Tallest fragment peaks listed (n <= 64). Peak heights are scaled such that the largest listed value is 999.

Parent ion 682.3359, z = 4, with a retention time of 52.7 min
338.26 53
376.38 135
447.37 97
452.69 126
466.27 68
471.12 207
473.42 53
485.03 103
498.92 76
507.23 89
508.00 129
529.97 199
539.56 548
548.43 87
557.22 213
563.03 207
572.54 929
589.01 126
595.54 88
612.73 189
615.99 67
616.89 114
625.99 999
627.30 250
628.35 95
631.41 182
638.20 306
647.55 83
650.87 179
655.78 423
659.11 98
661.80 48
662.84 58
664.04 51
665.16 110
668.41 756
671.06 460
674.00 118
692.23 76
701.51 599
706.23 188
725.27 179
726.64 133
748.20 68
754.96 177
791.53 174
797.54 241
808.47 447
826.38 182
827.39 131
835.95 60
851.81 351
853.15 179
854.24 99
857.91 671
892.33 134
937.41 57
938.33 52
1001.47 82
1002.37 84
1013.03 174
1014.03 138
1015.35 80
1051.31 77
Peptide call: [TMT6plex]-DTHK[TMT6plex]PGEMPYVC[Carbamidomethyl]QVC[Carbamidomethyl]QYR
How sure: 99%
Modified residues: a TMT 6/10/11-plex tag on the N-terminus, a TMT 6/10/11-plex tag on K4, carbamidomethylation on C12 and carbamidomethylation on C15
Monoisotopic mass: 2725.3180 Da
Mass error: -1.3 ppm
Explained intensity: 23%
Bond coverage: 6 of 17
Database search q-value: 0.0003
Species: Homo sapiens
Observed mass: 2725.314 Da
Order not shown by the fragments: D1-P9, Y10-V11, Q16-R18
Marked peaks:
ion	m/z
y3	466.27
y4	625.99
y5	725.27
y6	853.15
y7^2+	507.23
y9^2+	638.20
b9^2+	726.64
b11^2+	857.91
b12^2+	937.41
b13^2+	1001.47
b14^2+	1051.31
y6 13C	854.24

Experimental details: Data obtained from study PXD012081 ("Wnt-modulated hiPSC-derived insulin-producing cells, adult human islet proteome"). Species: Homo sapiens. Sample conditions: run type: fraction series; material: hiPSC-derived pancreatic endocrine cells and adult pancreatic islets (mixed in TMT pool); extract: basic pH reversed-phase peptide fraction. Proteins were proteolysed with trypsin. These are CID spectra acquired on Orbitrap Fusion. Fragments were measured at unit resolution, so match them within 0.5 m/z.